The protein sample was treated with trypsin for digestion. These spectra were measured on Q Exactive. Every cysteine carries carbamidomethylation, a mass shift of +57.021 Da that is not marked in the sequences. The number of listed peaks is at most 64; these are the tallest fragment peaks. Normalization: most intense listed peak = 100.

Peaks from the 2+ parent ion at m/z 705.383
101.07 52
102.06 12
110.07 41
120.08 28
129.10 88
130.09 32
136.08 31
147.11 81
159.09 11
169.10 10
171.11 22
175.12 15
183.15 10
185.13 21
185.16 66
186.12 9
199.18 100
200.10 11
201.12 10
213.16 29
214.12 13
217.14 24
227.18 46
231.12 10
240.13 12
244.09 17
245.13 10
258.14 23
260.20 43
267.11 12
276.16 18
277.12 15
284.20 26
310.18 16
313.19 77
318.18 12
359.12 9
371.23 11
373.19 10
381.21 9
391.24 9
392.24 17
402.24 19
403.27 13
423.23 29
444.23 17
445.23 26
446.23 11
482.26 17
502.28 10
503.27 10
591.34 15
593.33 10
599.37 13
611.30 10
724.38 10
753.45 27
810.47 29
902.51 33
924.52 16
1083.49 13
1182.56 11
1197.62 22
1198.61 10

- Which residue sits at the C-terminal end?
  K, lysine.

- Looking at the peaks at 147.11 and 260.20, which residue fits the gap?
  The spacing comes out at 113.09. That corresponds to leucine or isoleucine (L/I), residue mass 113.08.

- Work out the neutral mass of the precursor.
  Applying (m/z − 1.00728) × 2 yields 1408.751 Da.

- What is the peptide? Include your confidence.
  1. VLGSENGPGPIELK (prob. 99%)

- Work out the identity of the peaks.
  129.10: y(1)-H2O, 147.11: y(1), 185.16: a(2), 260.20: y(2), 130.09: y(1)-NH3, 213.16: b(2), 810.47: y(8), 753.45: y(7), 258.14: int. LGS, 1197.62: y(12), 924.52: y(9), 599.37: y(5), 240.13: int. LGS-H2O, 102.06: immonium E, 371.23: y(3)-H2O